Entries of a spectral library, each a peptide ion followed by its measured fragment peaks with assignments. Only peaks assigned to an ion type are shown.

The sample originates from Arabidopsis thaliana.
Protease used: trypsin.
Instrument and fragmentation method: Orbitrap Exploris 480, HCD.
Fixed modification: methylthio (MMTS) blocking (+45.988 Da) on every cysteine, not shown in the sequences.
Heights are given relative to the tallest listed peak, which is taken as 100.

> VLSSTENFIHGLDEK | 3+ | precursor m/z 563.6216
185.166 : 100 a2,
698.350 : 43 y6,
129.103 : 34 y1-18,
213.160 : 33 b2,
561.289 : 32 y5,
147.113 : 26 y1,
276.156 : 26 y2,
258.146 : 24 y2-18,
811.434 : 23 y7,
1072.546 : 20 y9,
173.129 : 19 int. LS-28,
958.504 : 17 y8,
738.854 : 16 y13^2+,
130.087 : 15 y1-17,
120.081 : 15 imm F,
695.334 : 13 y12^2+,
201.124 : 13 int. LS,
651.820 : 9 y11^2+,
423.199 : 8 int. HGLD,
391.185 : 8 y3,
187.087 : 7 y3-18^2+,
231.098 : 7 int. TE
Probability: 99%